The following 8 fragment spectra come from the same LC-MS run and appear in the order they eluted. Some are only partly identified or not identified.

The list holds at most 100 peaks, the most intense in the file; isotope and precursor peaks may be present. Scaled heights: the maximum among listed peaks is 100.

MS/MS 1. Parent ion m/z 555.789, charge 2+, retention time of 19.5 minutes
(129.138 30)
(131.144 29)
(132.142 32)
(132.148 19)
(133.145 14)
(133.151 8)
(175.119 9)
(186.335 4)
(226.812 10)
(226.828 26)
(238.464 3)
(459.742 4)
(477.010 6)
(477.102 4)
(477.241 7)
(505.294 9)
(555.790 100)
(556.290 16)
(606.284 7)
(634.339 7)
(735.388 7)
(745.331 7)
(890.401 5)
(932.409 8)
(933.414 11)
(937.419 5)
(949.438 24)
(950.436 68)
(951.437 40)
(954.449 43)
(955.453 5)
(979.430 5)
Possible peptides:
1) (+304.21)-AEETSNR, 65%
Marked peaks: y1 at 175.119 | y4 at 477.241 | y5 at 606.284 | b2 at 505.294 | b3 at 634.339 | b4 at 735.388 | p^2 at 555.790 | reporter at 129.138 | reporter at 131.144 | reporter at 132.142 | reporter at 132.148 | reporter at 133.145 | reporter at 133.151 | p^2 13C at 556.290

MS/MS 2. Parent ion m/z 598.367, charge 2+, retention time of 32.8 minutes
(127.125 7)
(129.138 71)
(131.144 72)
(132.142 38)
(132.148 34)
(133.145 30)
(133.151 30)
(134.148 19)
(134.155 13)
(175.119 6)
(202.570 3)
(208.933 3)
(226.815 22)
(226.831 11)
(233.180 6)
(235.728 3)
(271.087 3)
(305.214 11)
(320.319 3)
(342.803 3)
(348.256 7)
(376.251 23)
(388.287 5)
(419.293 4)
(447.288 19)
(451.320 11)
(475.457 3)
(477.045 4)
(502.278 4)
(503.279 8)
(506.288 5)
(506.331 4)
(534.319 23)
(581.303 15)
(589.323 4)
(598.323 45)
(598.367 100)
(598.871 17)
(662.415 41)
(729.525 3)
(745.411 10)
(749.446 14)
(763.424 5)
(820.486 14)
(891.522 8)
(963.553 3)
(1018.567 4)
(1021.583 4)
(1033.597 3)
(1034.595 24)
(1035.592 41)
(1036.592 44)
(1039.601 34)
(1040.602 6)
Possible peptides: no reliable match

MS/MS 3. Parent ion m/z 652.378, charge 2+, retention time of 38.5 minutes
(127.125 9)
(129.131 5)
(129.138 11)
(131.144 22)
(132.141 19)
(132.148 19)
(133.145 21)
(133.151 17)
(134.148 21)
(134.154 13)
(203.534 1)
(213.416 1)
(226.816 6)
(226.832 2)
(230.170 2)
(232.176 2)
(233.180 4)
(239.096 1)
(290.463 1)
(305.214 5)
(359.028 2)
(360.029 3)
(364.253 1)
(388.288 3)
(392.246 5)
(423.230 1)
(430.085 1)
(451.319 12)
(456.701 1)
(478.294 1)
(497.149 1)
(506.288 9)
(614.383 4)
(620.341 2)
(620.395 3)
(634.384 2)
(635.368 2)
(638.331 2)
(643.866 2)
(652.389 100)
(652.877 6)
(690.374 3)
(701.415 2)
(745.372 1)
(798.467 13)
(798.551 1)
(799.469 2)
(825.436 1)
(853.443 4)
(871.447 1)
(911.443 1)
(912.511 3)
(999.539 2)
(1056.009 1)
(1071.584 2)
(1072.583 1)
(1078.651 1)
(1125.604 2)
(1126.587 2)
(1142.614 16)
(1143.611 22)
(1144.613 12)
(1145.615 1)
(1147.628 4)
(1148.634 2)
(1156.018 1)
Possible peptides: unidentified

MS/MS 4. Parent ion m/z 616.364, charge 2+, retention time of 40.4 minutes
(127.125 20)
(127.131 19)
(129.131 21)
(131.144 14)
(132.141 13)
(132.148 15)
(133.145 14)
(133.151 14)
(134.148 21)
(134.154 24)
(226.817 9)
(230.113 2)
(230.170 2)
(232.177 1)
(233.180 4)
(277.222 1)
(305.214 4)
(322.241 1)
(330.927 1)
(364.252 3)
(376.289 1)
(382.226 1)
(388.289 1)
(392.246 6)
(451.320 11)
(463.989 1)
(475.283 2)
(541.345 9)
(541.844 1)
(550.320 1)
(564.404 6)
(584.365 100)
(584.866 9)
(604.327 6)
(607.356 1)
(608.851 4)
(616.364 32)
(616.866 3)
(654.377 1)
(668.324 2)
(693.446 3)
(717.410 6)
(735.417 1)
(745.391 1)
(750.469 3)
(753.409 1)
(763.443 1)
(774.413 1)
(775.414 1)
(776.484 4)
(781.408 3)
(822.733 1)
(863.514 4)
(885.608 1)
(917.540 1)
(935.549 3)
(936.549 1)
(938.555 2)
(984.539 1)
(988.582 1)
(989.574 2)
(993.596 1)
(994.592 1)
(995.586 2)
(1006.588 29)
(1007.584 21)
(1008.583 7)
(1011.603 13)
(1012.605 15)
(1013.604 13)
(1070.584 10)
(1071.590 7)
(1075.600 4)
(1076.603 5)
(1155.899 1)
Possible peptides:
1) (+42.01)-SNVPVELK(+304.21), 35%
Marked peaks: y1 at 451.320 | y2 at 564.404 | y3 at 693.446 | b6 at 668.324 | b7 at 781.408 | a7 at 753.409 | p-18^2 at 607.356 | p^2 at 616.364 | whole tag at 305.214 | reporter at 127.125 | reporter at 127.131 | reporter at 129.131 | reporter at 131.144 | reporter at 132.141 | reporter at 132.148 | reporter at 133.145 | reporter at 133.151 | reporter at 134.148 | reporter at 134.154 | p^2 13C at 616.866

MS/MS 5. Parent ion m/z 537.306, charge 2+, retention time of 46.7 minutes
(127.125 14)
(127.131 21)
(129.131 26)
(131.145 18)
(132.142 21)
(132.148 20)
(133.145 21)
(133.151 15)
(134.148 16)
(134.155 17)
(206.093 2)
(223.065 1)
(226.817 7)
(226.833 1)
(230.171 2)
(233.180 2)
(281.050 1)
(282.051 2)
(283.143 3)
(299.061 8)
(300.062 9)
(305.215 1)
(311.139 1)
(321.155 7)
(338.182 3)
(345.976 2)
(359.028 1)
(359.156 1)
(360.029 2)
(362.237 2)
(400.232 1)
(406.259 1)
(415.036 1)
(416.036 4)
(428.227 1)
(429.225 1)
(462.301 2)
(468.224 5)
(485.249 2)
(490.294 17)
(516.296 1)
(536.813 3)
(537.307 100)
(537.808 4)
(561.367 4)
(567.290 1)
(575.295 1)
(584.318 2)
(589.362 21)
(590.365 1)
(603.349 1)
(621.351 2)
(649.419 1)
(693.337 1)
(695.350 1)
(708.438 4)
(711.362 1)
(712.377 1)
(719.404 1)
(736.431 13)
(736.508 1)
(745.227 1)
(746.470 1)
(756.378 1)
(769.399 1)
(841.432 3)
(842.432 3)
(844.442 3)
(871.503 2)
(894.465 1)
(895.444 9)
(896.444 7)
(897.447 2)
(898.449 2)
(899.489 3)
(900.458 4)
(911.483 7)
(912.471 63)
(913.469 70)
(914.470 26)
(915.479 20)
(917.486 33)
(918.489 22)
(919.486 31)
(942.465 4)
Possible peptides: unidentified

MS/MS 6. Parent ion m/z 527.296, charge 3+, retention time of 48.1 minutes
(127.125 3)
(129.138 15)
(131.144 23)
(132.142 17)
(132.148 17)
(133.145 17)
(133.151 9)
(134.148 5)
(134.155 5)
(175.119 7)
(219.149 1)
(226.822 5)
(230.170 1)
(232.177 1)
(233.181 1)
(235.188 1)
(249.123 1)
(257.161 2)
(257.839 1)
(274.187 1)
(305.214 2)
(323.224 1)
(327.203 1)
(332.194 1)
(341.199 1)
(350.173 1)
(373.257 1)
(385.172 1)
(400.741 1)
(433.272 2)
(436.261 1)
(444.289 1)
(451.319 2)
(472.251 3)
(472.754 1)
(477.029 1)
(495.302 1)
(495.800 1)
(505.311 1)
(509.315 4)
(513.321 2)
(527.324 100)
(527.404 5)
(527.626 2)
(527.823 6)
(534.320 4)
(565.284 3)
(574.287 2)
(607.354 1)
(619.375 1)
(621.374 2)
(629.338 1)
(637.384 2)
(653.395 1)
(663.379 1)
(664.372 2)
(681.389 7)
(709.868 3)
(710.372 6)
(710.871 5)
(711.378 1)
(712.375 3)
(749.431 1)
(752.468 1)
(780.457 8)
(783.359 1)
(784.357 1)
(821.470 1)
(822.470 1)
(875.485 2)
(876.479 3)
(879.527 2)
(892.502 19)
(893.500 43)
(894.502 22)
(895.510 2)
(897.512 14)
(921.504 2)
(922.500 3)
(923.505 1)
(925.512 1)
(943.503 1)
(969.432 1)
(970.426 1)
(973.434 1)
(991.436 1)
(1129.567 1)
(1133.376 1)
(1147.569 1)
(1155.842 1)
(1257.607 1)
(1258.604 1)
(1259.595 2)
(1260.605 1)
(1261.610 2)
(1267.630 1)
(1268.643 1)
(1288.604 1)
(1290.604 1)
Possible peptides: none found

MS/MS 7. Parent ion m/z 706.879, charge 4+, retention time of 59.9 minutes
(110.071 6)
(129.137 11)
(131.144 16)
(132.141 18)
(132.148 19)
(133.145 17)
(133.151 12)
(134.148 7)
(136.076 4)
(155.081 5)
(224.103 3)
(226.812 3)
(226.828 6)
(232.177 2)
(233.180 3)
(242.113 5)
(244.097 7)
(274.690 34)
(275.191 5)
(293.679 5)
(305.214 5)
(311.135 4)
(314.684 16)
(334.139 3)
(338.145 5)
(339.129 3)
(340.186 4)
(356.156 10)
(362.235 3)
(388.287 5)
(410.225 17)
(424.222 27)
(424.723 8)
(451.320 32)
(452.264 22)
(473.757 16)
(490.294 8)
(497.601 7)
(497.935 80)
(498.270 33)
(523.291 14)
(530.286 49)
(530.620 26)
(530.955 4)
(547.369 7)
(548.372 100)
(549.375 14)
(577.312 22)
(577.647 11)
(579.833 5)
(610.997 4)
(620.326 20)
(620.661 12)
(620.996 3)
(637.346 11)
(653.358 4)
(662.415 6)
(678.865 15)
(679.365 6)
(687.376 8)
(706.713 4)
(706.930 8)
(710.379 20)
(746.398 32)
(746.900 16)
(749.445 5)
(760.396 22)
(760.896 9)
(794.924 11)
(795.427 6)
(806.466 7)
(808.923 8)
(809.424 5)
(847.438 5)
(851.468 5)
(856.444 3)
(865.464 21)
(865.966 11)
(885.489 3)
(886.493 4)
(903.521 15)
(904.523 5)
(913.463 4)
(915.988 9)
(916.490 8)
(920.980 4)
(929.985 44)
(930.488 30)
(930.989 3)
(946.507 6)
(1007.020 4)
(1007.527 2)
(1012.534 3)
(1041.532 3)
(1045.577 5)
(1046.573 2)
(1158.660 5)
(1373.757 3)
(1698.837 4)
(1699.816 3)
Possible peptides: unknown

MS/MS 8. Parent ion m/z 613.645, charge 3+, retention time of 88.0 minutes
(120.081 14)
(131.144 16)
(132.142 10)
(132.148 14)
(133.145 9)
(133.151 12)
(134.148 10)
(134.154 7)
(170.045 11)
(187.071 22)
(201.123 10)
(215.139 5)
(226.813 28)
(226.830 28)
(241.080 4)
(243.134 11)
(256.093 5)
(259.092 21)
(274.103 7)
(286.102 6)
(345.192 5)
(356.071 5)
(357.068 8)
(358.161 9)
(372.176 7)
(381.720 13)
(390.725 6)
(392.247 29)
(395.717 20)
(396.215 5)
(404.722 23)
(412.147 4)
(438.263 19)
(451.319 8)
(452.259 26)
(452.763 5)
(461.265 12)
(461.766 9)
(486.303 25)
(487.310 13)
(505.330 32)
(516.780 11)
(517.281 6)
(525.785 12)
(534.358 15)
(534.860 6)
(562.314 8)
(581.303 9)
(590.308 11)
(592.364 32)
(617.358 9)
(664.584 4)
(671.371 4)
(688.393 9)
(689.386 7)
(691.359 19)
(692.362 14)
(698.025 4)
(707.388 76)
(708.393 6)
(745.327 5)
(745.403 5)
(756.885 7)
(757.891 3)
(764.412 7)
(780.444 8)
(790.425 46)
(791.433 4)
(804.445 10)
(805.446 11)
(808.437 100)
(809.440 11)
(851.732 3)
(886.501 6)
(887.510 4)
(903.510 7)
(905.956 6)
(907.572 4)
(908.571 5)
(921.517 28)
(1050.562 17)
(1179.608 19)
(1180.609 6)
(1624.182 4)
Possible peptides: none found

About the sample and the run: Proteins were cut into peptides with trypsin. Note that the instrument was Orbitrap Fusion Lumos.